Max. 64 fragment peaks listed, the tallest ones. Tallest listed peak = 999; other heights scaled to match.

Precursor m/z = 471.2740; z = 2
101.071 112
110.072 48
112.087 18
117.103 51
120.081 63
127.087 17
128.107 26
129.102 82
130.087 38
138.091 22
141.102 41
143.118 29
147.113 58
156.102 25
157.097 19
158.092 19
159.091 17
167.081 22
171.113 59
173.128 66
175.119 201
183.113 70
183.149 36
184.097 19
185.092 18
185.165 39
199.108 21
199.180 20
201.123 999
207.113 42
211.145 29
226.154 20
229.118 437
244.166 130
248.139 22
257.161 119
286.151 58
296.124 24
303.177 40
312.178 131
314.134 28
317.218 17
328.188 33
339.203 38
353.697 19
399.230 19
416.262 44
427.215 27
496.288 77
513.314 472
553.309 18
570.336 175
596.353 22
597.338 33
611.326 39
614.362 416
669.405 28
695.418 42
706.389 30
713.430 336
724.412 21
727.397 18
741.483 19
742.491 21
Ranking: {"DLVTPLQR": "99%"}
Elemental formula: C41H72N12O13 | Mass error: -0.8 ppm | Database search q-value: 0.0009 | Stretches of unproven order: D1-L2
Ions assigned: 101.071 is immonium Q | 112.087 is immonium R-17 | 158.092 is y1-17 | 171.113 is internal TP-28 | 175.119 is y1 | 183.149 is internal PL-28 | 199.108 is internal TP | 201.123 is a2 | 211.145 is internal PL | 229.118 is b2 | 257.161 is y4(2+) | 286.151 is y2-17 | 303.177 is y2 | 328.188 is b3 | 339.203 is internal PLQ | 416.262 is y3 | 496.288 is y4-17 | 513.314 is y4 | 596.353 is y5-18 | 597.338 is y5-17 | 614.362 is y5 | 695.418 is y6-18 | 713.430 is y6

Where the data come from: In terms of species, the sample is from Methylomonas sp. Conditions of this sample: strain: DH-1; material: cells; medium: nitrate mineral salts medium with 20% methane. The proteins had been digested by trypsin. The peptide ions were fragmented by HCD; the mass spectrometer was Q Exactive Plus.